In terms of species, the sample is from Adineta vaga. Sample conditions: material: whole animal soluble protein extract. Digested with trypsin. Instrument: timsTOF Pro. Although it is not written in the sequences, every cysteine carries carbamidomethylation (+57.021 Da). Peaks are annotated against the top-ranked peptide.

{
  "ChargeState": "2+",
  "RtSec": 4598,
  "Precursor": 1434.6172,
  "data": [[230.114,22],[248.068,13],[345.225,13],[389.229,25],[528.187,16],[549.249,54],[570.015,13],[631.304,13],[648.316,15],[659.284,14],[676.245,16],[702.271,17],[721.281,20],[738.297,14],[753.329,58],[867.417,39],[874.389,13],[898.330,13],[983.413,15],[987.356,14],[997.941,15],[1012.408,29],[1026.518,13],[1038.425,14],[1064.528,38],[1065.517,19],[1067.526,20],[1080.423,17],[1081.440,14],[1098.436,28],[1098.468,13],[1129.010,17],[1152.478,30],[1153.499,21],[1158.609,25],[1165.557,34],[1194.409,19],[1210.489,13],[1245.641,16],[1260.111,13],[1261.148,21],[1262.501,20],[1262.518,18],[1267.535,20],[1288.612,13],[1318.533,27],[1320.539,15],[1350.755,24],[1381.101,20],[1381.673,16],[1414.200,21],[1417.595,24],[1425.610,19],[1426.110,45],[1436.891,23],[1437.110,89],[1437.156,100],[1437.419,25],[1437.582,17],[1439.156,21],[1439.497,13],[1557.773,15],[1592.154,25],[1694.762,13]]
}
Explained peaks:
- 549.249: y(4)
- 753.329: y(6) +GF
- 1064.528: y(9) +PTL
- 1165.557: y(10) +T
- 738.297: b(7)
- 898.330: b(8) +C
- 1098.436: b(10) +IS
- 1318.533: b(12) +YG
- 1080.423: b(10)-H2O
- 1425.610: prec-H2O^2
- 1426.110: prec-NH3^2
Possible identities:
#1 YGDLDSSCISYGPCQTPTLGFCVDR (0.90)
Modified residues: only the fixed ones
Monoisotopic mass: 2867.2201 Da
Explained intensity: 24%
Observed mass: 2867.220 Da
Stretches of unproven order: Y1-S7, I9-S10, Y11-G12, P13-Q15, P17-L19, G20-F21, C22-R25